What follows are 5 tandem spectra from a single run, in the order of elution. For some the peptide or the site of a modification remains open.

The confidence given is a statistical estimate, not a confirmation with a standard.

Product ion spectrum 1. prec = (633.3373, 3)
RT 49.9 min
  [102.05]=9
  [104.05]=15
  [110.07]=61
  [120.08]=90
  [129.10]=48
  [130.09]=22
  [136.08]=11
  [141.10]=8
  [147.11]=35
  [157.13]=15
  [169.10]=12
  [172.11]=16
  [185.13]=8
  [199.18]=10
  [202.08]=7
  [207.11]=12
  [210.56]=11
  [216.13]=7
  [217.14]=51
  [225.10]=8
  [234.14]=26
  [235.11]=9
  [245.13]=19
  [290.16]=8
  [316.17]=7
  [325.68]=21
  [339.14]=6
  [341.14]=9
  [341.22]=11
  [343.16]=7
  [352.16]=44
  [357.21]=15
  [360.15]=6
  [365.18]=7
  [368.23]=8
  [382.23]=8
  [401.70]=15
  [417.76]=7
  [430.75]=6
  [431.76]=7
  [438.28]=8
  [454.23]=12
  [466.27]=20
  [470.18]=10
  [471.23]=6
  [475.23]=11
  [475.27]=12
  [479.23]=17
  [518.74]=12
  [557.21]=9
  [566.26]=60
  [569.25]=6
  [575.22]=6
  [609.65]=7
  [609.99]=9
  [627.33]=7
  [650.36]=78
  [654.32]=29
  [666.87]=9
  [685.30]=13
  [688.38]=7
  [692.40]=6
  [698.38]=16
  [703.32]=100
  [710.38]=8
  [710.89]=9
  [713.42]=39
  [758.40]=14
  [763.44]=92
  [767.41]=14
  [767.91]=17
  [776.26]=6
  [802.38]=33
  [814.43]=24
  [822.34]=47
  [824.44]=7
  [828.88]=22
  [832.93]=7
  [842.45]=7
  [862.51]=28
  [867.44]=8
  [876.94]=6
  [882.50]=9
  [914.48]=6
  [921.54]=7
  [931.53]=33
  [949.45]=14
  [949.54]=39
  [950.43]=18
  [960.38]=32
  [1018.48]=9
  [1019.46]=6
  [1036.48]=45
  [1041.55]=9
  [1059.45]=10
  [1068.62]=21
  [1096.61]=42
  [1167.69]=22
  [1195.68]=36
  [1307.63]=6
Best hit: unknown

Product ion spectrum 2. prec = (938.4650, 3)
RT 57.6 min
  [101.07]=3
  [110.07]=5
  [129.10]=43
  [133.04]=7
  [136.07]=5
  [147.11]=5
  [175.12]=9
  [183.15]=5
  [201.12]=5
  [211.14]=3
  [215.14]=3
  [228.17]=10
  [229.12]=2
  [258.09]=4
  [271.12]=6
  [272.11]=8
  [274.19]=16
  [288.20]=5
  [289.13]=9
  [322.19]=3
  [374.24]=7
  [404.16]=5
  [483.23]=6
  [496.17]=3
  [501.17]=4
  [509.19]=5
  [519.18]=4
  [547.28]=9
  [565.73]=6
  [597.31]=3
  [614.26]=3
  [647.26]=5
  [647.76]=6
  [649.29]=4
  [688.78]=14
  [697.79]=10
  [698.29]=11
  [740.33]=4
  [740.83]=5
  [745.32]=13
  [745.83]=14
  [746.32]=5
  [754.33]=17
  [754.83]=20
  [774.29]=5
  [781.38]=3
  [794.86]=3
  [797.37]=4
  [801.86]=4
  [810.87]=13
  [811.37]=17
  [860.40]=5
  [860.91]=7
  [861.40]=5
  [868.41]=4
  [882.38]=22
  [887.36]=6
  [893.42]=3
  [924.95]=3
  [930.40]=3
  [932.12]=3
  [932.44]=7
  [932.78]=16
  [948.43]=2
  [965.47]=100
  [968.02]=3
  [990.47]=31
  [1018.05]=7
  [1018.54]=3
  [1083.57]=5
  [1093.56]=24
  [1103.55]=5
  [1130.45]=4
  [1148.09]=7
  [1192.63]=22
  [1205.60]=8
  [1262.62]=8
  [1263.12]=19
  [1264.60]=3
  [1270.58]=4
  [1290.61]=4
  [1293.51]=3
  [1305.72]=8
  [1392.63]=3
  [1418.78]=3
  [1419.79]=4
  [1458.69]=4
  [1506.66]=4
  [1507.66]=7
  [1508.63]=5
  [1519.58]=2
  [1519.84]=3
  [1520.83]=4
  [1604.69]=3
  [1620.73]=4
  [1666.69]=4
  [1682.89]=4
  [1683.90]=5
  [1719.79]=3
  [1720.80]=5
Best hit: C[Carbamidomethyl]KDDEMTHLYTLIVKPSNTYEVR picked at isotope +1
Confidence in the match: firm
Chemical formula: C122H194N32O40S2
From protein: Calreticulin (LOC116307343, A0A6P8J0L6)
Stretches of unproven order: C1-K2, E5-H8, N18-E21
Annotated peaks:
965.47 → y8
1093.56 → y9
1192.63 → y10
754.83 → b12^2+ isotope
1263.12 → y21^2+ isotope
811.37 → b13^2+ isotope
754.33 → b12^2+
932.78 → prec-NH3^3+ isotope
274.19 → y2
745.83 → b12-NH3^2+
688.78 → b11-H2O^2+
810.87 → b13^2+
745.32 → b12-H2O^2+
698.29 → b11^2+ isotope
228.17 → int. VK
697.79 → b11^2+
547.28 → y9^2+
289.13 → b2
175.12 → y1
1305.72 → y11
1262.62 → y21^2+
272.11 → b2-NH3
1507.66 → b12
133.04 → a1
932.44 → prec-NH3^3+
565.73 → b9^2+
483.23 → y8^2+
271.12 → b2-H2O
647.76 → b10^2+ isotope
647.26 → b10^2+
110.07 → H immonium
404.16 → b3
201.12 → int. EV-CO
1683.90 → y14 isotope
1720.80 → b14 isotope
136.07 → Y immonium
509.19 → b8^2+
860.40 → b14^2+
1620.73 → b13
868.41 → y7
501.17 → b4-H2O
1130.45 → b9
1419.79 → y12 isotope
519.18 → b4
801.86 → b13-H2O^2+
1520.83 → y13 isotope
1682.89 → y14
1293.51 → b10
1719.79 → b14
781.38 → y6
1519.84 → y13
215.14 → int. TL
932.12 → prec-H2O^3+
1418.78 → y12
948.43 → y8-NH3
229.12 → int. EV

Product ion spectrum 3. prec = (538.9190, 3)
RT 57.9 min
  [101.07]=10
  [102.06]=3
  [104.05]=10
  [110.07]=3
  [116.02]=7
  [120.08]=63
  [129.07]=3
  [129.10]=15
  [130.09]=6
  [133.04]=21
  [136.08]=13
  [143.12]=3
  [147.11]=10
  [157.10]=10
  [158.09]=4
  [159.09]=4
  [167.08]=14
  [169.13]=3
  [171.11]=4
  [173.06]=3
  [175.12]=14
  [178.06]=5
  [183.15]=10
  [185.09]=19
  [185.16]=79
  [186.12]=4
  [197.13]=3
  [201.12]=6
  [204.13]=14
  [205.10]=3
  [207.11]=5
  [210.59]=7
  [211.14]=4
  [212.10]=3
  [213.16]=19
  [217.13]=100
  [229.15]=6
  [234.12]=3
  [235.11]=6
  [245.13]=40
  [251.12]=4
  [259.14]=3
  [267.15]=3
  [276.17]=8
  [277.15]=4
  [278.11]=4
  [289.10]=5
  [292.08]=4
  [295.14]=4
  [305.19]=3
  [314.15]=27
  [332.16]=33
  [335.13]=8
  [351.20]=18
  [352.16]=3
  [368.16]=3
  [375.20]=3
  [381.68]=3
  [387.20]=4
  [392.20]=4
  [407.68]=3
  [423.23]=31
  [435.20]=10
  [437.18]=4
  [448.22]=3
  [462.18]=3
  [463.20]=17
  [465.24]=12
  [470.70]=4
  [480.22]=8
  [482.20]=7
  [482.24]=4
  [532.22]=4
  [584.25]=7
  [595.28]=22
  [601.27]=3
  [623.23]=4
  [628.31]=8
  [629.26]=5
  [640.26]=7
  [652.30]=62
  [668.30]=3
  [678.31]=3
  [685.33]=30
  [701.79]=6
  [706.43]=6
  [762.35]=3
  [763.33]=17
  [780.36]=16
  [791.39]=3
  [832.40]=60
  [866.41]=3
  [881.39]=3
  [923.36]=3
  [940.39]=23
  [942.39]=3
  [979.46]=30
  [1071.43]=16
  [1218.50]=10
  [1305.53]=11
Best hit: VIPSFMC[Carbamidomethyl]QGGDFTR
Confidence in the match: fair
Annotated peaks:
185.16 → a2
120.08 → F immonium
652.30 → y6
332.16 → int. PSF
423.23 → y3
314.15 → int. PSF-H2O
940.39 → y8
595.28 → y5
133.04 → C(cam) immonium
213.16 → b2
463.20 → int. PSFM
763.33 → y7-NH3
1071.43 → y9
780.36 → y7
175.12 → y1
1305.53 → y11
104.05 → M immonium
101.07 → Q immonium
1218.50 → y10
276.17 → y2
701.79 → y12^2+
623.23 → int. PSFMC[Carbamidomethyl]
158.09 → y1-NH3
470.70 → y8^2+
462.18 → y8-NH3^2+
259.14 → y2-NH3
381.68 → y7-H2O^2+
923.36 → y8-NH3
762.35 → y7-H2O

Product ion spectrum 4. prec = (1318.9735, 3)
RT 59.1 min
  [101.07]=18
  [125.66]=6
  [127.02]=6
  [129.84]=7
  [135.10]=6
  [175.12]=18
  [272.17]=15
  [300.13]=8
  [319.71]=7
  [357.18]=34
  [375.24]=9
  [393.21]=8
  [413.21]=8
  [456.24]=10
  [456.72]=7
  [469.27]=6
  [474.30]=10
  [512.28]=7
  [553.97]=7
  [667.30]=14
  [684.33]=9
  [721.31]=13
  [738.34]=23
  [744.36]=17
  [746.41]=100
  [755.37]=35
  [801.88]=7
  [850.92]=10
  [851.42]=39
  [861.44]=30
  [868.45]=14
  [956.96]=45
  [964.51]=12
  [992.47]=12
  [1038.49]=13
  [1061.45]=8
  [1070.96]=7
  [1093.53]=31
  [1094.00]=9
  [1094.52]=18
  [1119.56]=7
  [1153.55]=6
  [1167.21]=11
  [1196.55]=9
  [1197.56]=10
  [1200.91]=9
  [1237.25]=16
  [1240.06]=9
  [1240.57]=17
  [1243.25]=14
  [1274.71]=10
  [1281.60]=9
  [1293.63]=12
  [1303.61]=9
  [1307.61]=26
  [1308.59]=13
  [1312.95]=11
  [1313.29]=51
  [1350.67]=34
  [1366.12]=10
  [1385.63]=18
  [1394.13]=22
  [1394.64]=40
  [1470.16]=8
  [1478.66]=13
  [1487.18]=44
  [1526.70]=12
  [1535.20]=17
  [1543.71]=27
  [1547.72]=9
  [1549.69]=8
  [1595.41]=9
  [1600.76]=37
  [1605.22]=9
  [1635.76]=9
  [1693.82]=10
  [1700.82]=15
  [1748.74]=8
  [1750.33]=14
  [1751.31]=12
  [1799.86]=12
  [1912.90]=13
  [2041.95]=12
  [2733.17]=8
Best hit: IDQVNNAIIWGNHSSTQYPDVNHGTVTMNGSEVSIR picked at isotope +1
Confidence in the match: firm
Chemical formula: C168H261N51O58S
From protein: Malate dehydrogenase (LOC116288374, A0A6P8HEL0)
Stretches of unproven order: I1-Q3, G11-N12, S15-Q17, P19-D20, V21-N22, T25-V26, N29-E32, S34-I35
Annotated peaks:
1313.29 → prec-NH3^3+ isotope
956.96 → y18^2+
1487.18 → y27^2+
1394.64 → y26^2+ isotope
851.42 → b8-NH3
755.37 → b7
357.18 → b3
1350.67 → y13
1093.53 → y10
861.44 → y8
1543.71 → y28^2+
738.34 → b7-NH3
1394.13 → y26^2+
101.07 → Q immonium
1385.63 → y26-NH3^2+
175.12 → y1
1535.20 → y28-NH3^2+
1240.57 → y23^2+ isotope
744.36 → y14^2+
1700.82 → y16
667.30 → b6-NH3
868.45 → b8
1478.66 → y27-NH3^2+
1038.49 → y19^2+
1308.59 → y24^2+
1912.90 → y18
2041.95 → b18
1293.63 → y12
992.47 → y9
964.51 → b9-NH3
1312.95 → prec-NH3^3+
474.30 → y4
850.92 → y16^2+
456.24 → b4
1635.76 → y30^2+
1196.55 → y22^2+
1094.00 → y20-NH3^2+
375.24 → y3
1240.06 → y23^2+
684.33 → b6
300.13 → int. NNA
413.21 → int. NNAI

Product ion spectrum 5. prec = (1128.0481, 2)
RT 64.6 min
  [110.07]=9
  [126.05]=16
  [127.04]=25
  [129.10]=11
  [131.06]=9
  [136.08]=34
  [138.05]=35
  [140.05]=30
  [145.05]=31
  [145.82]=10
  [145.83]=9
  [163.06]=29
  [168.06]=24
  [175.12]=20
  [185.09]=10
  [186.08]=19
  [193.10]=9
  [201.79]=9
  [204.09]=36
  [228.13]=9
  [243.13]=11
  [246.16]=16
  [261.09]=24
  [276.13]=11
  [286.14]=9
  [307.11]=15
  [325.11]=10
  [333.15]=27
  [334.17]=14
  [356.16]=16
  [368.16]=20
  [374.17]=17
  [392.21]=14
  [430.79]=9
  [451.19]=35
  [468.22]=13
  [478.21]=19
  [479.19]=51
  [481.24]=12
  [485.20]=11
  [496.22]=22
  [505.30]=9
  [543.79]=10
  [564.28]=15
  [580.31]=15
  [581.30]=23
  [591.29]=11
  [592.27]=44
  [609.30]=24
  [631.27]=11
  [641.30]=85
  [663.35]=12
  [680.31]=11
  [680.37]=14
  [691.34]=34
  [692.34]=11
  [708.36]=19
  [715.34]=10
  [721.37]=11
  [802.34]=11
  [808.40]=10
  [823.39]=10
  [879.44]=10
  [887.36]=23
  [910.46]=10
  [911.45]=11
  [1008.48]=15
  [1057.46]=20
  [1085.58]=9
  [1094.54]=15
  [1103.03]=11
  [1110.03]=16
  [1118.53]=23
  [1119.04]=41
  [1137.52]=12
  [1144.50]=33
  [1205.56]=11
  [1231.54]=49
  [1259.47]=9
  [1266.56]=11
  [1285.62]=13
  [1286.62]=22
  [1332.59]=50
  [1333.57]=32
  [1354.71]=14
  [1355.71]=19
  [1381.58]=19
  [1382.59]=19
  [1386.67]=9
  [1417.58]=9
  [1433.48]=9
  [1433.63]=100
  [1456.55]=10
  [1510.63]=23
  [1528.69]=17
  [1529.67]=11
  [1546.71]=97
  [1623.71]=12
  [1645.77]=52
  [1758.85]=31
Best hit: QFGYLVLTTSSGIMDHEEAR picked at isotope +1
Confidence in the match: firm
Chemical formula: C98H152N26O33S
From protein: 40S ribosomal protein S15a-like (LOC116303416, A0A6P8IRB2)
Stretches of unproven order: Q1-F2, G12-I13, M14-D15, H16-E18
Annotated peaks:
1433.63 → y13
1546.71 → y14
641.30 → y5
1645.77 → y15
479.19 → b4-NH3
1332.59 → y12
1231.54 → y11
592.27 → b5-NH3
1119.04 → prec-NH3^2+
136.08 → Y immonium
691.34 → b6-NH3
1144.50 → y10
1758.85 → y16
333.15 → b3
609.30 → b5
1118.53 → prec-H2O^2+
887.36 → y7
581.30 → a5
496.22 → b4
175.12 → y1
368.16 → int. FGY
1057.46 → y9
708.36 → b6
478.21 → b4-H2O
1528.69 → y14-H2O
246.16 → y2
334.17 → int. GYL
680.37 → a6
468.22 → a4
481.24 → int. FGYL
1529.67 → y14-NH3
276.13 → b2
591.29 → b5-H2O
823.39 → y15^2+
110.07 → H immonium

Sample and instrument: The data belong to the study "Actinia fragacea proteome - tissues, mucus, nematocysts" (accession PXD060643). Material from Actinia fragacea was analysed. The sample: material: nematocysts; extract: SDT buffer protein extract, trypsin digest. Proteins were subjected to digestion with trypsin. Mass spectrometer: Q Exactive HF.